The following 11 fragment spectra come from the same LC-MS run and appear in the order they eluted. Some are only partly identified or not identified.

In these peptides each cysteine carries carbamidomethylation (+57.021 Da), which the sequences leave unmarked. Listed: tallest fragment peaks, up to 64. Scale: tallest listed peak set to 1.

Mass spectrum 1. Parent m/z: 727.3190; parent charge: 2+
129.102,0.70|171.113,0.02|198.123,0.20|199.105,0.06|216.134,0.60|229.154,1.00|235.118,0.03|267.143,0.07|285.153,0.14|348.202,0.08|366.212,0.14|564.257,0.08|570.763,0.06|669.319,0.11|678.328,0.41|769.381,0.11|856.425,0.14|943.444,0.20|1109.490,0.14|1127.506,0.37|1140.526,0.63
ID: SKS(ph)QSSGSSATHPI, very likely, 95%
Explained peaks: y2 at 229.154, y12-H3PO4 at 1140.526, b2 at 216.134, p-H3PO4++ at 678.328, b12-H3PO4 at 1127.506, y10 at 943.444, b2-H2O at 198.123, y3 at 366.212, b3-H3PO4 at 285.153, y8 at 769.381, b12-H3PO4++ at 564.257, y3-H2O at 348.202, b2-NH3 at 199.105, y12-H3PO4++ at 570.763, HP internal at 235.118

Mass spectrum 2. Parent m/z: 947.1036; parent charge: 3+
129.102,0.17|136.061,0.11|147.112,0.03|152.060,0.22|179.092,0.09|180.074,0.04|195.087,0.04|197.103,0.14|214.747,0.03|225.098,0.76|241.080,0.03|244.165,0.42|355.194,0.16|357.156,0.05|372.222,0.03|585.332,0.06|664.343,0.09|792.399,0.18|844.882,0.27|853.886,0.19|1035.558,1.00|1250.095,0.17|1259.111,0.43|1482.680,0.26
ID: HSPQMSQFQSLTHQS(ph)PPQQNVQPK, likely, 70%; or HSPQMS(ph)QFQSLTHQSPPQQNVQPK, long shot, 10%; or HSPQMSQFQS(ph)LTHQSPPQQNVQPK, long shot, 5%
Explained peaks for the leading candidate: y9 at 1035.558, b2 at 225.098, y22-H3PO4++ at 1259.111, y2 at 244.165, b15-H3PO4++ at 853.886, y1-H2O at 129.102, y3-NH3 at 355.194, a2 at 197.103, PPQQNV internal at 664.343, y5 at 585.332, PQM internal at 357.156, y3 at 372.222, y1 at 147.112

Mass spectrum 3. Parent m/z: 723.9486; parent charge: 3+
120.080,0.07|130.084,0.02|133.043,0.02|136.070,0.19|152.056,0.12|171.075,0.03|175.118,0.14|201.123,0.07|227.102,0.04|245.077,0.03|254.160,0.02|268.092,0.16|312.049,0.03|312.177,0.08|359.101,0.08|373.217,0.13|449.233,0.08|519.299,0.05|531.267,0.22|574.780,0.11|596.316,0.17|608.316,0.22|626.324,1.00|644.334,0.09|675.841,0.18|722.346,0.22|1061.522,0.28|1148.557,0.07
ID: S(ph)ECEDGTYSPEISWHHR, very likely, 85%; or SECEDGT(ph)YSPEISWHHR, long shot, 5%
Explained peaks for the leading candidate: y8 at 1061.522, y5 at 722.346, y8++ at 531.267, y1 at 175.118, y9++ at 574.780, y3 at 449.233, y2 at 312.177, b3-H3PO4 at 359.101, y9 at 1148.557, imm C(cam) at 133.043

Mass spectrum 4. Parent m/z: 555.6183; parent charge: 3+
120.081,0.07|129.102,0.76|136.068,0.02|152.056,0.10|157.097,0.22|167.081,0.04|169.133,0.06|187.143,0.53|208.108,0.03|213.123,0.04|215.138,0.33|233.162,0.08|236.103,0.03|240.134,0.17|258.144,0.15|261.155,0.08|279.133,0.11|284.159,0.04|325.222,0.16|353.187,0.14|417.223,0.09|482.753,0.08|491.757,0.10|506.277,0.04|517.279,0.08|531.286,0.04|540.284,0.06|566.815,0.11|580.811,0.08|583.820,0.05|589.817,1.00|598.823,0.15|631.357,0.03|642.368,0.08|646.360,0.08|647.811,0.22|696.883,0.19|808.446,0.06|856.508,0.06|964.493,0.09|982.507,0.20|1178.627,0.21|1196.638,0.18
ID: GVTIPYRPKPSSS(ph)PV, likely, 80%; or GVTIPYRPKPSS(ph)SPV, long shot, 5%
Explained peaks for the leading candidate: a2 at 129.102, y2 at 215.138, y11++ at 647.811, b2 at 157.097, y11-H3PO4 at 1196.638, b3-H2O at 240.134, b3 at 258.144, y11-H3PO4++ at 598.823, PYR internal at 417.223, PYRPK internal at 642.368, y3-H3PO4 at 284.159

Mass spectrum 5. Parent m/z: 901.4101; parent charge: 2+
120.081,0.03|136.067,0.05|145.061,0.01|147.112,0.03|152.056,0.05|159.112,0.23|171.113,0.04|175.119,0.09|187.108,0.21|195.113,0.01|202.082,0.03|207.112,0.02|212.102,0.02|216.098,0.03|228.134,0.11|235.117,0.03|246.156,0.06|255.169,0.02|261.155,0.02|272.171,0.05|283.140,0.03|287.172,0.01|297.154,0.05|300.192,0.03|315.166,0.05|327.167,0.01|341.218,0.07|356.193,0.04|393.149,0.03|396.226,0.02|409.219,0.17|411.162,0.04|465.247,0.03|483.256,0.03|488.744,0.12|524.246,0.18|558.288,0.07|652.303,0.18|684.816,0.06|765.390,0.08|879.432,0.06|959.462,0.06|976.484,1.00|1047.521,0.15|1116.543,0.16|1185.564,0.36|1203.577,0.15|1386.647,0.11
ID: SVLGGSSS(ph)APNLQDYAR, very likely, 90%; or SVLGGSS(ph)SAPNLQDYAR, long shot, 5%
Explained peaks for the leading candidate: y8 at 976.484, a2 at 159.112, b2 at 187.108, y4 at 524.246, y5 at 652.303, y3 at 409.219, y10-H3PO4 at 1116.543, y11-H3PO4 at 1203.577, y9 at 1047.521, y8++ at 488.744, NL internal at 228.134, y1 at 175.119, y6 at 765.390, y8-NH3 at 959.462, y2 at 246.156, y7 at 879.432, LGGS internal at 315.166, LG internal at 171.113, NLQ internal at 356.193, b6-H2O at 483.256, b3 at 300.192, GGS internal at 202.082, APN internal at 283.140, PN internal at 212.102, b5-H2O at 396.226, GS internal at 145.061

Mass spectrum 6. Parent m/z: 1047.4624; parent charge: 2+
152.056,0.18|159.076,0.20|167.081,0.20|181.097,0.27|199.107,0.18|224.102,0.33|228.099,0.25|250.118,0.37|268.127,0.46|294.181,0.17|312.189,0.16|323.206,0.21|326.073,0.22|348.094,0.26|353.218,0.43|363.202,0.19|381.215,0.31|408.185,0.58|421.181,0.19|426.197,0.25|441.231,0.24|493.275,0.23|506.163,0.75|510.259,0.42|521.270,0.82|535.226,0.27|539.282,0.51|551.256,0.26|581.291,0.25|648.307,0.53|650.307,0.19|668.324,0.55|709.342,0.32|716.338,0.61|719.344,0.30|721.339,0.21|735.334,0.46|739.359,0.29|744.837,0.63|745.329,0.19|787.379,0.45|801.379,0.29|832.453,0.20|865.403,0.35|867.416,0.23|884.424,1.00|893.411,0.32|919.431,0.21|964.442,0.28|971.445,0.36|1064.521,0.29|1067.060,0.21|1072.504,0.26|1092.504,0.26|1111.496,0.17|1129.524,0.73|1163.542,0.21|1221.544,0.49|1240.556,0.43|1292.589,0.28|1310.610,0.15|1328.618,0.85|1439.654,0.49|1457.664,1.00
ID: SAS(ph)PTIEAQGTSPAHDNIAF, near certain, 98%
Explained peaks: y8 at 884.424, y14 at 1457.664, y13 at 1328.618, b5-H2O at 506.163, y11 at 1129.524, y6 at 716.338, b7-H3PO4 at 668.324, PAHDNI internal at 648.307, b6-H3PO4 at 539.282, y14-H2O at 1439.654, y12-NH3 at 1240.556, b15-H3PO4++ at 709.342, b8-H3PO4 at 739.359, PAHDN internal at 535.226, PT-H2O internal at 181.097, y10 at 1072.504, b5-H3PO4 at 426.197, b3-H3PO4 at 228.099, PTIE internal at 441.231, b9-H3PO4 at 867.416, b3 at 326.073, y18-H3PO4++ at 919.431, b2 at 159.076, PAHD internal at 421.181, PT internal at 199.107, PTI-H2O internal at 294.181, PTI internal at 312.189, y13-H2O at 1310.610

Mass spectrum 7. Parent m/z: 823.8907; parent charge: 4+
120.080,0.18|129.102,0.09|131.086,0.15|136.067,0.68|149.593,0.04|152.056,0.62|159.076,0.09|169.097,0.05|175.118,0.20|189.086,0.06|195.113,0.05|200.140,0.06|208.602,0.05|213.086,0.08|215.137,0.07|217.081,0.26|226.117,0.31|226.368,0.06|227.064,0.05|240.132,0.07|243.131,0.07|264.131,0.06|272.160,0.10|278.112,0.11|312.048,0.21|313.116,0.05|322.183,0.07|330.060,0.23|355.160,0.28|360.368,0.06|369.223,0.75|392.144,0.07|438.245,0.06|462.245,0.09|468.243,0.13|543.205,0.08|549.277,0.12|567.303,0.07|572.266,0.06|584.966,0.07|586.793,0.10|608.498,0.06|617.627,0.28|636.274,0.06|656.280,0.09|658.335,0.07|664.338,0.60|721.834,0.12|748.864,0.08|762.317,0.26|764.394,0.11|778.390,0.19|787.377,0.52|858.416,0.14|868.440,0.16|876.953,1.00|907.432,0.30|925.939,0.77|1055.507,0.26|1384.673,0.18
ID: SALEKEEPDSENIPQELLSNLGHPES(ph)PPR, near certain, 99%
Explained peaks: y16-H3PO4++ at 876.953, y16++ at 925.939, y3 at 369.223, y6-H3PO4 at 664.338, b7 at 787.377, PQ internal at 226.117, PQE internal at 355.160, y16+++ at 617.627, SE internal at 217.081, y6 at 762.317, b19++ at 1055.507, y1 at 175.118, y8-H3PO4 at 858.416, IPQE internal at 468.243, b13++ at 721.834, y14-H3PO4++ at 764.394, y11-H3PO4++ at 586.793, b3 at 272.160, b2 at 159.076, b12-H2O++ at 656.280, y13++ at 748.864, PDSEN internal at 543.205, PD internal at 213.086, LE internal at 243.131, b6 at 658.335, LE-CO internal at 215.137, SE-CO internal at 189.086, y4-H3PO4 at 438.245, PP internal at 195.113

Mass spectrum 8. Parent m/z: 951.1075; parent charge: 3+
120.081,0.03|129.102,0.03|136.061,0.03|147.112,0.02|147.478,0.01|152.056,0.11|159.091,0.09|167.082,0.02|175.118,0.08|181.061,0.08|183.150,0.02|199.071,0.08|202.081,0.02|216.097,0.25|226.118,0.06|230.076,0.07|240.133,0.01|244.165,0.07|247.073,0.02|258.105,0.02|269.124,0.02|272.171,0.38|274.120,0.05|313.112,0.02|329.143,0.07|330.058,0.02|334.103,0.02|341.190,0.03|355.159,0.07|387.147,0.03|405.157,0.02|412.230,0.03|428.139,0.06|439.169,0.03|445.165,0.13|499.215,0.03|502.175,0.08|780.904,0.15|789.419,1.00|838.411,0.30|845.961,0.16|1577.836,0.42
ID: SQNDVDMSWIPQETLNQINKAS(ph)PR, very likely, 90%
Explained peaks: y14-H3PO4++ at 789.419, y14-H3PO4 at 1577.836, y2 at 272.171, y14++ at 838.411, b2 at 216.097, y15-H3PO4++ at 845.961, b4 at 445.165, imm W at 159.091, y1 at 175.118, b2-NH3 at 199.071, PQE internal at 355.159, ND internal at 230.076, NDV internal at 329.143, PQ internal at 226.118, b4-NH3 at 428.139, SW internal at 274.120, MSW-H2O internal at 387.147, y3 at 439.169, y3-H3PO4 at 341.190, y4-H3PO4 at 412.230, DMS internal at 334.103, MSW internal at 405.157, b3-NH3 at 313.112, QE internal at 258.105, DM internal at 247.073, ND-CO internal at 202.081

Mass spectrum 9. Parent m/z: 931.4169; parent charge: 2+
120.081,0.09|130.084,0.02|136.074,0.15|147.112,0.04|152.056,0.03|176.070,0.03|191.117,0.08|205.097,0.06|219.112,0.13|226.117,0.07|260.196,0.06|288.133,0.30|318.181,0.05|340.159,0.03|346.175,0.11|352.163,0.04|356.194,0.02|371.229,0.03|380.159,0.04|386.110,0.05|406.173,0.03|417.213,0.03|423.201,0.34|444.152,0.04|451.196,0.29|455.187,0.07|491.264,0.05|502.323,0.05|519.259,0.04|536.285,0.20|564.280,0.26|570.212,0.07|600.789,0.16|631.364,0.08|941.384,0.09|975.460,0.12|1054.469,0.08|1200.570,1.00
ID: AFS(ph)YLPQNDDELELK, near certain, 99%
Explained peaks: y10 at 1200.570, b3-H3PO4 at 288.133, b4-H3PO4 at 451.196, b5-H3PO4 at 564.280, y10++ at 600.789, imm Y at 136.074, b2 at 219.112, y8 at 975.460, imm F at 120.081, a2 at 191.117, y5 at 631.364, PQNDD internal at 570.212, PQ internal at 226.117, PQND internal at 455.187, y2 at 260.196, b3 at 386.110, y4 at 502.323, y1 at 147.112, S(ph)YL internal at 444.152, PQN internal at 340.159, y3-H2O at 371.229, y1-NH3 at 130.084

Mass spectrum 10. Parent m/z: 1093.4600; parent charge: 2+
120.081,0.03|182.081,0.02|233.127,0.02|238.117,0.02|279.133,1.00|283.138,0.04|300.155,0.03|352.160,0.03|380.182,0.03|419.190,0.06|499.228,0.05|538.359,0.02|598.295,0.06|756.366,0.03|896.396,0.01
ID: LADFGSASM(ox)AS(ph)PANSFVGTPY, likely, 65%; or LADFGSASM(ox)ASPANS(ph)FVGTPY, long shot, 15%
Explained peaks for the leading candidate: y2 at 279.133, y4-H2O at 419.190, PAN internal at 283.138, b3 at 300.155, imm F at 120.081, y3 at 380.182, y1 at 182.081, b9 at 896.396

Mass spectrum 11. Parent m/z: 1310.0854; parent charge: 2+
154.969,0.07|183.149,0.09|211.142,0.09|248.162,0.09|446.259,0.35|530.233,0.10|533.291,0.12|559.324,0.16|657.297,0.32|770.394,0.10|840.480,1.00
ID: T(ph)PS(ph)PLVLEGTIEQSS(ph)PPLSPTTK, likely, 65%; or T(ph)PS(ph)PLVLEGTIEQS(ph)SPPLSPTTK, long shot, 15%; or T(ph)PS(ph)PLVLEGT(ph)IEQSSPPLSPTTK, long shot, 5%
Explained peaks for the leading candidate: y8 at 840.480, y4 at 446.259, b6-H3PO4 at 657.297, y5 at 533.291, b7-H3PO4 at 770.394, y2 at 248.162

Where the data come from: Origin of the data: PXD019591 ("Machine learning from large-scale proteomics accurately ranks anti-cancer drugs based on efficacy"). Source species: Homo sapiens. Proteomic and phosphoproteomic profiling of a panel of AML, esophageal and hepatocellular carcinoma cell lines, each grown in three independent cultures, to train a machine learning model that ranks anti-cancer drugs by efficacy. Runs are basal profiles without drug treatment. Peptides were produced with trypsin as the protease. Acquisition was done on Q Exactive Plus.